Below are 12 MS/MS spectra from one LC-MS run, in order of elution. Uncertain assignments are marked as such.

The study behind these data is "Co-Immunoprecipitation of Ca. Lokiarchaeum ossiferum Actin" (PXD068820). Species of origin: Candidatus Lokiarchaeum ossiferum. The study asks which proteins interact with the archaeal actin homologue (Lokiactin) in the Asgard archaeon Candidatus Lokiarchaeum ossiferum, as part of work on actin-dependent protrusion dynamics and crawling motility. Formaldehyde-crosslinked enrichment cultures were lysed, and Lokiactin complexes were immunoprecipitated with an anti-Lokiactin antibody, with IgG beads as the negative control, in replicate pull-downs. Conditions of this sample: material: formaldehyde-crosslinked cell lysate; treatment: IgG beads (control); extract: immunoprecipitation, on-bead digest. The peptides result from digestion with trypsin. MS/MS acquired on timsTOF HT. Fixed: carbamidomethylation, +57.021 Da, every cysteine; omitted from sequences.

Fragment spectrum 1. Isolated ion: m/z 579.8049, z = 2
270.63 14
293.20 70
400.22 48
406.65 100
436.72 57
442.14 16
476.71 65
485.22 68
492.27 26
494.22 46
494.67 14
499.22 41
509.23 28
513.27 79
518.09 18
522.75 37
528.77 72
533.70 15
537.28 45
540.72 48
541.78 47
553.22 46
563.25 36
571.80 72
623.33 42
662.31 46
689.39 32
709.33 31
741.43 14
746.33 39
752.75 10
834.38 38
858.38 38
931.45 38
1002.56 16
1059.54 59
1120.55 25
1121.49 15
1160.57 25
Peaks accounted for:
ion	m/z
y8	931.45
y9 +K	1059.54
b4	400.22
b5 +H	537.28
b7 +GD	709.33
Top hit: VKGDHGDRFK (fairly confident, 90%)

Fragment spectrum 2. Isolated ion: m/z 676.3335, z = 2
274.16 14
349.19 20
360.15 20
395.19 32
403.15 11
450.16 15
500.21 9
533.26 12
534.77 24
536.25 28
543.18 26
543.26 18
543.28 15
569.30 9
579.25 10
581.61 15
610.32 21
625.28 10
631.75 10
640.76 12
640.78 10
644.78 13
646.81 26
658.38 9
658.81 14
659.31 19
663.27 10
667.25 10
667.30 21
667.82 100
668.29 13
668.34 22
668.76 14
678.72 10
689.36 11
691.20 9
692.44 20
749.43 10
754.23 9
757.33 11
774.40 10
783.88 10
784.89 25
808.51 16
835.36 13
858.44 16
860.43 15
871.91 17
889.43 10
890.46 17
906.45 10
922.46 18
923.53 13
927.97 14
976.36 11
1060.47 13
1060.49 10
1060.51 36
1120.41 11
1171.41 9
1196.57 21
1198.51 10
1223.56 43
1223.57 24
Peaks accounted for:
ion	m/z
y7	774.40
y8 +D	889.43
y10 +GN	1060.51
y11 +Y	1223.56
b3 +KYG	349.19
y3-NH3	360.15
b2-H2O	274.16
precursor-NH3(2+)	667.82
int(YGND)	450.16
Top hit: KYGNDNVIASDR (fairly confident, 90%)

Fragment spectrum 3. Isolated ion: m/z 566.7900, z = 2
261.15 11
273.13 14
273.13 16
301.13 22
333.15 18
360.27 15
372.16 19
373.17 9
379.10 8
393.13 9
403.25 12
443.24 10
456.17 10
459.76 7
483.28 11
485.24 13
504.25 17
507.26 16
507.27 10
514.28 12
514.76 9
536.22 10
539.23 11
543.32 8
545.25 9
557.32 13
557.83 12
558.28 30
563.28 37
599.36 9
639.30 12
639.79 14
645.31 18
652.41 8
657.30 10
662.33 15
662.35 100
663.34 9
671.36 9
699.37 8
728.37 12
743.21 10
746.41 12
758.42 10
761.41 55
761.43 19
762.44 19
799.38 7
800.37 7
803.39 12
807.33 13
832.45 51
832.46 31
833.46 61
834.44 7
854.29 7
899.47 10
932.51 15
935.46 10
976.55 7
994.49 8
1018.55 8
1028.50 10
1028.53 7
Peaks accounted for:
ion	m/z
y5	563.28
y6 +V	662.35
y7 +V	761.41
y8 +A	832.45
y9 +W	1018.55
b2 +NW	301.13
b3 +A	372.16
b7	728.37
y6-NH3	645.31
a2	273.13
precursor-NH3(2+)	558.28
Top hit: NWAVVGTETR (confident, 99%)

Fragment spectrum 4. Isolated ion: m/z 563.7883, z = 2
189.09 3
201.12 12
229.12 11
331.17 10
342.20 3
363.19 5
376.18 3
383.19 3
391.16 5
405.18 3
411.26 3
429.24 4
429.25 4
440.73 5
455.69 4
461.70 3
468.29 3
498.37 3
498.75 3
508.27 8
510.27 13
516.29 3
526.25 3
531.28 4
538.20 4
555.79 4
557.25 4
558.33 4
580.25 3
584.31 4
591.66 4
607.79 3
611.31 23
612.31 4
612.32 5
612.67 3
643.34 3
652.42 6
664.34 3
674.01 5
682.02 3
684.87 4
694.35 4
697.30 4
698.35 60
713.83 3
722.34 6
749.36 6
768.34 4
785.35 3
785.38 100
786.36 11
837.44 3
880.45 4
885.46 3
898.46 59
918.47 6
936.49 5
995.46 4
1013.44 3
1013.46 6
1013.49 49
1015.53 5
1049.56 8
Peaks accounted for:
ion	m/z
y4	510.27
y5 +T	611.31
y6 +S	698.35
y7 +S	785.38
y8 +L	898.46
y9 +D	1013.49
b2 +ID	229.12
b3 +L	342.20
b4 +S	429.24
y7-NH3	768.34
y8-H2O	880.45
y8-H2O(2+)	440.73
a2	201.12
Top hit: IDLSSTFSTR (confident, 99%)

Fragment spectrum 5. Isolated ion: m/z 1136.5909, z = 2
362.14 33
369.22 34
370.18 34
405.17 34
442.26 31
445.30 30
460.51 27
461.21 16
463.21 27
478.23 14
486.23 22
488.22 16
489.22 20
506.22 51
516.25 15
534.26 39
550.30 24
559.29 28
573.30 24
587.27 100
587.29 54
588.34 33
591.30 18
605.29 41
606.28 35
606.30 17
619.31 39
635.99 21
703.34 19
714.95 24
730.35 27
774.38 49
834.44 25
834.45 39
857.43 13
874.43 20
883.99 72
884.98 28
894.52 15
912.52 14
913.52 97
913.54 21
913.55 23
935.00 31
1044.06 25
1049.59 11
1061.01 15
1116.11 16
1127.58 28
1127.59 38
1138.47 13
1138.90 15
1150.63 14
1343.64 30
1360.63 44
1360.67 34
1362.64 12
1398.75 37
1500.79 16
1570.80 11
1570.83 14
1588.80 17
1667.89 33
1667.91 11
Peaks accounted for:
ion	m/z
y6	588.34
y9 +PNI	912.52
y10 +H	1049.59
y11 +T	1150.63
y13 +TF	1398.75
y15 +AT	1570.83
y16 +P	1667.89
y16(2+)	834.45
y17(2+) +V	883.99
b4	405.17
b5 +T	506.22
b6 +V	605.29
b9 +PAT	874.43
b13	1360.67
y9-H2O	894.52
b5-H2O	488.22
b6-H2O	587.29
a5	478.23
precursor-H2O(2+)	1127.59
int(PATTFT)	619.31
Top hit: ADFATVPATTFTHPNIGSVGLR (fairly confident, 90%)

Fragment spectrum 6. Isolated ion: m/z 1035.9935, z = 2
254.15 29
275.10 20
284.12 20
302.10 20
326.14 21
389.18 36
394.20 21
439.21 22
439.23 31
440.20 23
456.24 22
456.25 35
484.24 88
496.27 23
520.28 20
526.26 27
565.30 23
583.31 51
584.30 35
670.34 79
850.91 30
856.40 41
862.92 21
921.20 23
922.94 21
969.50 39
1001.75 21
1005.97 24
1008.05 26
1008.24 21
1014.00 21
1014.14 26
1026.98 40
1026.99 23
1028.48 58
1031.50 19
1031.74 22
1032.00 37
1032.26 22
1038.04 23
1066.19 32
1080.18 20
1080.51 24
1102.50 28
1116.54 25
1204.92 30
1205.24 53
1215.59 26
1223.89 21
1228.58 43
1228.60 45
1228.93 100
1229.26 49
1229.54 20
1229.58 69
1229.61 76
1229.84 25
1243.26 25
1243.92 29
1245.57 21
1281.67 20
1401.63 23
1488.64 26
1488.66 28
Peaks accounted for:
ion	m/z
y9	1102.50
y12 +GEI	1401.63
y13 +S	1488.66
y15(2+) +IV	850.91
b5	484.24
b6 +V	583.31
b7 +S	670.34
b9 +GE	856.40
b10 +I	969.50
b11 +F	1116.54
b6-H2O	565.30
a5	456.25
precursor-H2O(2+)	1026.98
int(PGE)	284.12
Top hit: SPGEIVSGEIFFQGEDMTK (leaning, 80%) / PSGEIVSGEIFFQGEDMTK (doubtful, 10%)
The peaks leave doubt about the order of one residue pair.

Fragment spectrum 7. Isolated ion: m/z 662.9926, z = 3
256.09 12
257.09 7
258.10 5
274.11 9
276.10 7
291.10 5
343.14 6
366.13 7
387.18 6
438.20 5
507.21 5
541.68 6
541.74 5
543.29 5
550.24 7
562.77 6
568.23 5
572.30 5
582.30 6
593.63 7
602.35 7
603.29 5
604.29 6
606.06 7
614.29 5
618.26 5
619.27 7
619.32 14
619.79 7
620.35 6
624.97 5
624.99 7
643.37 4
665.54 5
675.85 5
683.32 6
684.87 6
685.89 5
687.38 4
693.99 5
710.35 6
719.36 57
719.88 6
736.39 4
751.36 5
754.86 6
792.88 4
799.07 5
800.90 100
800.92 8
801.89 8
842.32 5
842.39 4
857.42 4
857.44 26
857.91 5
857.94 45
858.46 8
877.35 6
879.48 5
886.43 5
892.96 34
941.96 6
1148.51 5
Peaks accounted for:
ion	m/z
y5	710.35
y8(2+) +REE	562.77
y9(2+) +L	619.32
y10(2+) +L	675.85
y11(2+) +S	719.36
y12(2+) +Y	800.90
y13(2+) +L	857.44
y14(2+) +A	892.96
b3 +DSA	274.11
b4 +L	387.18
b5 +Y	550.24
b3-H2O	256.09
b6-H2O	619.27
y13(2+) iso1	857.94
Top hit: DSALYSLLREEWDHPR (confident, 99%)

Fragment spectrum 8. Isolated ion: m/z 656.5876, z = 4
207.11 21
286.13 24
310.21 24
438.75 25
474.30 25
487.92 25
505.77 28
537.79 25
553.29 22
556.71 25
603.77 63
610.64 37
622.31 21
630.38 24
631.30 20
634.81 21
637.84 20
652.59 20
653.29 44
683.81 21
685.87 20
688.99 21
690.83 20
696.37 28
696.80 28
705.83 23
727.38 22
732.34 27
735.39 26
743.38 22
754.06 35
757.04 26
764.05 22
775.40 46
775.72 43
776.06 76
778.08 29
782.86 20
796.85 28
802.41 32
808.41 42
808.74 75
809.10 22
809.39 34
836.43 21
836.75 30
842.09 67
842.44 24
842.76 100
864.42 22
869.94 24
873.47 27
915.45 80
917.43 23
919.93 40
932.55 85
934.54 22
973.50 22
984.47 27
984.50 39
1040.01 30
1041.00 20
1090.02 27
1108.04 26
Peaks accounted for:
ion	m/z
y4	474.30
y8	932.55
y11(2+) +DHW	685.87
y12(2+) +D	743.38
y17(2+)	1040.01
y18(3+) +T	727.38
y20(3+) +GS	775.40
y21(3+) +V	808.41
y22(3+) +T	842.09
y21(3+) iso1	808.74
Top hit: VTVGSTLHPM[Oxidation]VDDHWITMIEVVK (fairly confident, 90%)

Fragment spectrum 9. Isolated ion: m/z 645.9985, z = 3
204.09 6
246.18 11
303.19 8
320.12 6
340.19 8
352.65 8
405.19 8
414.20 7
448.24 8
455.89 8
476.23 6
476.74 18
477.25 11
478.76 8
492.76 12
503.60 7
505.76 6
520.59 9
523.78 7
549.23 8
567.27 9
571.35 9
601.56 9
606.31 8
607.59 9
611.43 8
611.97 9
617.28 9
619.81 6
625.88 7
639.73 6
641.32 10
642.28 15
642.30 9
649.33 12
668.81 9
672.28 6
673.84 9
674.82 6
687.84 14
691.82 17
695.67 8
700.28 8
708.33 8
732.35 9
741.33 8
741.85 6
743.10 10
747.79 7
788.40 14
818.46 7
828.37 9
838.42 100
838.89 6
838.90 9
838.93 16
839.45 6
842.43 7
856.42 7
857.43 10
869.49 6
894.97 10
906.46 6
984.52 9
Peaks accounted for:
ion	m/z
y2 +VK	246.18
y8(2+)	476.74
y12(2+)	687.84
y15(2+) +TSI	838.42
y16(2+) +I	894.97
b9	984.52
b9(2+)	492.76
Top hit: FITSIHDLGPFEADFVK (fairly confident, 90%)

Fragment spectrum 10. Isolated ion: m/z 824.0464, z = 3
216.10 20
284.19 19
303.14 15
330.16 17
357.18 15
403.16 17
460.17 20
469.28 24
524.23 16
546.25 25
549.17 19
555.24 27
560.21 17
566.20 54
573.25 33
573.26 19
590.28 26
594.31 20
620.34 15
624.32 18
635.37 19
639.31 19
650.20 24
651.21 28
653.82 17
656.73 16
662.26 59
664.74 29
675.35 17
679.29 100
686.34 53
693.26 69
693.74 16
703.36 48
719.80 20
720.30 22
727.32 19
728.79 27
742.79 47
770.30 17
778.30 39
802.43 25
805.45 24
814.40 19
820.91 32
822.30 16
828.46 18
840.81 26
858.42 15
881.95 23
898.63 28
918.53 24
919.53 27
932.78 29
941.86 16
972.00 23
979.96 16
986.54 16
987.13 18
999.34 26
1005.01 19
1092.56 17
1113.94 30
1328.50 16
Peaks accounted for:
ion	m/z
y5	590.28
y6 +I	703.36
y7 +V	802.43
y9 +AL	986.54
b5	566.20
b6 +L	679.29
b8 +CC	999.34
b12	1328.50
y3-NH3	330.16
y5-NH3	573.25
y6-NH3	686.34
b5-NH3	549.17
b6-NH3	662.26
b7-NH3	822.30
int(IEN)	357.18
Top hit: YGCANLCCGSGQGVALVIENTNL (fairly confident, 90%)

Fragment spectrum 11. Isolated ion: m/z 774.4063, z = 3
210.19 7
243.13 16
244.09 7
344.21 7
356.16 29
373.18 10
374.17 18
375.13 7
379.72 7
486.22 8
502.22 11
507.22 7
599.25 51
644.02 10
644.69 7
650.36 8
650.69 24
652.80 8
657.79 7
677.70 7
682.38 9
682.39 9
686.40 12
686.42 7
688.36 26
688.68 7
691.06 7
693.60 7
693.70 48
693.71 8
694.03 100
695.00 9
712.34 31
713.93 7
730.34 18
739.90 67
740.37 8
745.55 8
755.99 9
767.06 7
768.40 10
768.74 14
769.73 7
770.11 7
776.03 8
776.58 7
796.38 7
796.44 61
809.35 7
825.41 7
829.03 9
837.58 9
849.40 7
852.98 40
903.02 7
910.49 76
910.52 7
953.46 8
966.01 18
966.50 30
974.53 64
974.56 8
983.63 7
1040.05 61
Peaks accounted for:
ion	m/z
y6	686.40
y9 +ILA	983.63
y12(2+) +QDH	682.38
y13(2+) +D	739.90
y14(2+) +I	796.44
y15(2+) +L	852.98
y16(2+) +D	910.49
y17(2+) +Q	974.53
y18(2+) +M	1040.05
y18(3+)	693.70
b3 +ELM	374.17
b4 +Q	502.22
b6 +DL	730.34
y17-NH3(2+)	966.01
b3-H2O	356.16
b5-H2O	599.25
b6-H2O	712.34
b7-H2O	825.41
precursor-H2O(3+)	768.40
precursor-NH3(3+)	768.74
int(QD)	244.09
int(MQD)	375.13
y18(3+) iso1	694.03
y17-NH3(2+) iso1	966.50
Top hit: ELMQDLIDQDHILAPITVEK (fairly confident, 90%)

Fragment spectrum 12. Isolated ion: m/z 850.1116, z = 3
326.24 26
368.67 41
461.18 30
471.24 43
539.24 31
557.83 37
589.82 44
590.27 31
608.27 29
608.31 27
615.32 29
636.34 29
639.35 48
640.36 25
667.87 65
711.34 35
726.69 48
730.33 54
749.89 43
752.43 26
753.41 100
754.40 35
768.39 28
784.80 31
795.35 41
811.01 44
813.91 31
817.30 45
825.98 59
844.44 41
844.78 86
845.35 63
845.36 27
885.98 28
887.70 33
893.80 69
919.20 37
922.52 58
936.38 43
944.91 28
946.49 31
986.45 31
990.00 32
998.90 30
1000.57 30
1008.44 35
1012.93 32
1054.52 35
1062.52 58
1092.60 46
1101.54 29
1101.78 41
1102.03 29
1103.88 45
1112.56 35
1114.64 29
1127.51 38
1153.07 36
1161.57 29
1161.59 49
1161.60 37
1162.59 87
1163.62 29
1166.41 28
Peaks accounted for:
ion	m/z
y5	639.35
y6 +L	752.43
y8 +GI	922.52
y11(2+) +GYE	636.34
y18(2+)	1062.52
y20(2+) +VV	1161.59
b10	1114.64
b10(2+)	557.83
b12(2+) +YG	667.87
b14(2+) +YE	813.91
y20-NH3(2+)	1153.07
b17-H2O(2+)	946.49
precursor-NH3(3+)	844.44
precursor-NH3(3+) iso1	844.78
Top hit: LIVVFDRDVGYGYEGILSYELK (fairly confident, 90%)